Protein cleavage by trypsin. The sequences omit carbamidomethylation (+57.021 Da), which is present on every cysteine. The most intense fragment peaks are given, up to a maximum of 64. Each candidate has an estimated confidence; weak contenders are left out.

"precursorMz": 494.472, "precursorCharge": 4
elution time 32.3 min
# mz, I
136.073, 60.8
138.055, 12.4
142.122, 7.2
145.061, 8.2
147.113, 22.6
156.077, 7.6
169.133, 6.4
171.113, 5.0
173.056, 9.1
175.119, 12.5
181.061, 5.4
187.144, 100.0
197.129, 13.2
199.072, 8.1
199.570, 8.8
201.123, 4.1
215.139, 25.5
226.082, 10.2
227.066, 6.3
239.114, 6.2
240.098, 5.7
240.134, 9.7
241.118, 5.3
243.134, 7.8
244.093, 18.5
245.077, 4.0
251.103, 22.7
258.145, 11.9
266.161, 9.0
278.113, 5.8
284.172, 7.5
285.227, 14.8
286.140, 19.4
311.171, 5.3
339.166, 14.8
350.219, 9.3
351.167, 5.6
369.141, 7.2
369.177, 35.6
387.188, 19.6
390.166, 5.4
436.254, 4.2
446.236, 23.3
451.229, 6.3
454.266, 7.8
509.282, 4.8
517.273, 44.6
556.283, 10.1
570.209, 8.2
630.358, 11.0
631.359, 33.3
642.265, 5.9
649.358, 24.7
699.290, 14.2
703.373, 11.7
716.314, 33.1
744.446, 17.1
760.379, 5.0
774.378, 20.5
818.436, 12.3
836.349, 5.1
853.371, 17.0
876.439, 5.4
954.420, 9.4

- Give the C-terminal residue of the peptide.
  Lysine [K].

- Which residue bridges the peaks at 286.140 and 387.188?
  The distance between the peaks is 101.048, which fits the residue mass of threonine (T), 101.048.

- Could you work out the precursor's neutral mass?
  That works out to 1973.859 Da: (m/z − 1.00728) × 4.

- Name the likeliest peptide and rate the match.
  1) DGLTLEDYNTHCSANHK	99%

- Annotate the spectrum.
  immonium Y: 136.073
b4-H2O+: 369.177
y6+: 716.314
y1+: 147.113
b4+: 387.188
b3+: 286.140
y7+: 853.371
y6-NH3+: 699.290
a3+: 258.145
y5+: 556.283
y8+: 954.420
b2+: 173.056
y2-H2O+: 266.161
a2+: 145.061
y2+: 284.172
y7-NH3+: 836.349

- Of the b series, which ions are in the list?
  b2, b3 and b4.

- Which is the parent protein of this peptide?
  26S proteasome non-ATPase regulatory subunit 14 (SmPOH, O16154), residues 230 to 246.

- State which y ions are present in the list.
  y1, y2, y5, y6, y7 and y8.

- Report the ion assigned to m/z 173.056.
  Ion b2+ is the peak at m/z 173.056: the first 2 residues (DG), charge 1+.